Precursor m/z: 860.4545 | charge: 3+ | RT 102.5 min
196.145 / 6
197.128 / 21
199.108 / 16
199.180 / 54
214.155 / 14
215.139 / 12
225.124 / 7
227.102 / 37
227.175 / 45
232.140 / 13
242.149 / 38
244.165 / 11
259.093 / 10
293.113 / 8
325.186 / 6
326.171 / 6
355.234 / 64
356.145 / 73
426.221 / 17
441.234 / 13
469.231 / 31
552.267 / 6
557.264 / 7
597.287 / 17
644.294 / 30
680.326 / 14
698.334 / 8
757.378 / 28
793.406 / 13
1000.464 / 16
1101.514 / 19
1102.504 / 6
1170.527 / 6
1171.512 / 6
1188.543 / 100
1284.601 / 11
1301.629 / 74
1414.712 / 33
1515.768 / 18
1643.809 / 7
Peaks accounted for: 232.140: y2 | 426.221: y4 | 557.264: y5 | 644.294: y6 | 757.378: y7 | 1000.464: y9 | 1101.514: y10 | 1188.543: y11 | 1301.629: y12 | 1414.712: y13 | 1515.768: y14 | 1643.809: y15 | 227.175: b2 | 355.234: b3 | 1170.527: y11-H2O | 1171.512: y11-NH3 | 1284.601: y12-NH3 | 199.180: a2 | 197.128: internal TL-H2O | 199.108: internal PE-CO | 214.155: internal LQ-CO | 215.139: internal TL | 227.102: internal PE | 242.149: internal LQ | 259.093: internal EE | 356.145: internal PEE | 469.231: internal LPEE | 597.287: internal PEEIQ | 698.334: internal PEEIQT
Putative IDs:
- LLQLPEEIQTLISTNELSMGHGR (0.99)
Mods: none | Chemical formula: C111H187N31O37S | Monoisotopic mass: 2578.3425 Da | Precursor error: -0.3 ppm | Cleavages seen: 14 of 22 | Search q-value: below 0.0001 | Source protein: Stage 0 sporulation protein J (spo0J, A0A0B6AK96) | Location: 159-181 | Neutral mass: 2578.342 Da

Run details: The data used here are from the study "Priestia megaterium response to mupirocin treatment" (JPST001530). In terms of species, the sample is from Priestia megaterium NBRC 15308 = ATCC 14581. Protease: trypsin. Instrument used: Q Exactive.